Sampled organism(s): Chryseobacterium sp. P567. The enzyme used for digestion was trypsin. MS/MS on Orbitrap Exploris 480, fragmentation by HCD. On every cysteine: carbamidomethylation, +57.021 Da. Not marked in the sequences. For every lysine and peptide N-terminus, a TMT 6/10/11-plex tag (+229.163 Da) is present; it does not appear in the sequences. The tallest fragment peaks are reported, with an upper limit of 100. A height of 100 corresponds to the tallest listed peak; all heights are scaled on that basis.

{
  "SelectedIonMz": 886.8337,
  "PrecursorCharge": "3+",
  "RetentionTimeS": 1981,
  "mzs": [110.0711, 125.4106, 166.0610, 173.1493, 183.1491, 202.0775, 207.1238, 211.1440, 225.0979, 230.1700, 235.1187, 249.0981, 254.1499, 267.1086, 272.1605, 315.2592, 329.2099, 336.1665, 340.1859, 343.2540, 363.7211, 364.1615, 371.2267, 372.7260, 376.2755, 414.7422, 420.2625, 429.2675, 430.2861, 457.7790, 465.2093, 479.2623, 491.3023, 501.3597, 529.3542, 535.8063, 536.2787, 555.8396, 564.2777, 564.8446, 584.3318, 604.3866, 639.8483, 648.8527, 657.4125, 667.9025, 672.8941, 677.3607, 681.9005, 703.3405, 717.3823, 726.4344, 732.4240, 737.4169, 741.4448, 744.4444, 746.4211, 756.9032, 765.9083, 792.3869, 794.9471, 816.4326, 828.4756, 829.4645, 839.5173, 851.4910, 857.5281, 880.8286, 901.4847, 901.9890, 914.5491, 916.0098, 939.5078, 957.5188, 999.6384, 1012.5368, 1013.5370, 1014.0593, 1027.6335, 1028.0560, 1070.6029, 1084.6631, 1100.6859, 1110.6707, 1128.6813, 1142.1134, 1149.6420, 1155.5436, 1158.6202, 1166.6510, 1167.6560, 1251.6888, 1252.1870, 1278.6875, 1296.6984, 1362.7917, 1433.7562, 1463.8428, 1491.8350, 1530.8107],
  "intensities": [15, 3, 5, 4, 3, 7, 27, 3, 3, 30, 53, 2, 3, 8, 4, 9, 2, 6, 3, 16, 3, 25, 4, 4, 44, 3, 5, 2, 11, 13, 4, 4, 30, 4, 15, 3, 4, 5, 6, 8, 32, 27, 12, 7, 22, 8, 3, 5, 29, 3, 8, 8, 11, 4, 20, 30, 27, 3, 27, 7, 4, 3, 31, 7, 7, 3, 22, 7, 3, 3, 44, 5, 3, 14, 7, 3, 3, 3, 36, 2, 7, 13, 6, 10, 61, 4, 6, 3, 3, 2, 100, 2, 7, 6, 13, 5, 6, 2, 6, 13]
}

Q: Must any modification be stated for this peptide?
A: No, nothing to report.

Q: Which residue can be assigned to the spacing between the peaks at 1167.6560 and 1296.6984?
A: Subtraction gives 129.0424, which matches the residue mass of glutamate (E) (129.0426).

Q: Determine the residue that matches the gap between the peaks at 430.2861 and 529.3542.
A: Difference 99.0681, in line with valine (V) (residue mass 99.0684).

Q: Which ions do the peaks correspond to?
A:
* 376.2755 = y1
* 491.3023 = y2
* 604.3866 = y3
* 741.4448 = y4
* 371.2267 = y4²⁺
* 828.4756 = y5
* 414.7422 = y5²⁺
* 957.5188 = y6
* 479.2623 = y6²⁺
* 1070.6029 = y7
* 535.8063 = y7²⁺
* 1167.6560 = y8
* 584.3318 = y8²⁺
* 1296.6984 = y9
* 648.8527 = y9²⁺
* 1433.7562 = y10
* 717.3823 = y10²⁺
* 1530.8107 = y11
* 765.9083 = y11²⁺
* 816.4326 = y12²⁺
* 901.4847 = y14²⁺
* 1158.6202 = y19²⁺
* 343.2540 = b1
* 430.2861 = b2
* 529.3542 = b3
* 657.4125 = b4
* 744.4444 = b5
* 857.5281 = b6
* 914.5491 = b7
* 1027.6335 = b8
* 1128.6813 = b9
* 1362.7917 = b11
* 681.9005 = b11²⁺
* 1491.8350 = b12
* 746.4211 = b12²⁺
* 794.9471 = b13²⁺
* 851.4910 = b14²⁺
* 916.0098 = b15²⁺
* 1028.0560 = b17²⁺
* 1142.1134 = b19²⁺
* 939.5078 = y6-H2O
* 1149.6420 = y8-H2O
* 1278.6875 = y9-H2O
* 639.8483 = y9-H2O²⁺
* 756.9032 = y11-H2O²⁺
* 726.4344 = b5-H2O
* 839.5173 = b6-H2O
* 1110.6707 = b9-H2O
* 672.8941 = b11-H2O²⁺
* 737.4169 = b12-H2O²⁺
* 315.2592 = a1
* 501.3597 = a3
* 999.6384 = a8
* 1100.6859 = a9
* 1463.8428 = a12
* 880.8286 = precursor-H2O³⁺
* 183.1491 = int. PL-CO
* 207.1238 = int. PH-CO
* 211.1440 = int. PL
* 225.0979 = int. SH
* 235.1187 = int. PH
* 249.0981 = int. HE-H2O
* 254.1499 = int. GLT-H2O
* 267.1086 = int. HE
* 272.1605 = int. GLT
* 336.1665 = int. TPH
* 340.1859 = int. EPL
* 364.1615 = int. PHE
* 465.2093 = int. TPHE
* 564.2777 = int. PLESH
* 677.3607 = int. PLESHI
* 703.3405 = int. PHEPLE
* 110.0711 = immonium H
* 230.1700 = intact tag
* 901.9890 = y14²⁺ isotope

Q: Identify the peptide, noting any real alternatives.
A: ISVQSIGLTPHEPLESHIDK 99%

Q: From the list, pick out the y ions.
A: y1, y2, y3, y4, y5, y6, y7, y8, y9, y10, y11, y12, y14 and y19.

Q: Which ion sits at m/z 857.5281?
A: You are looking at b6 at m/z 857.5281, which corresponds to the first 6 residues (ISVQSI), charge 1+.

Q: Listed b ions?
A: b1, b2, b3, b4, b5, b6, b7, b8, b9, b11, b12, b13, b14, b15, b17 and b19.

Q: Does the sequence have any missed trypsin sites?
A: Count: 0.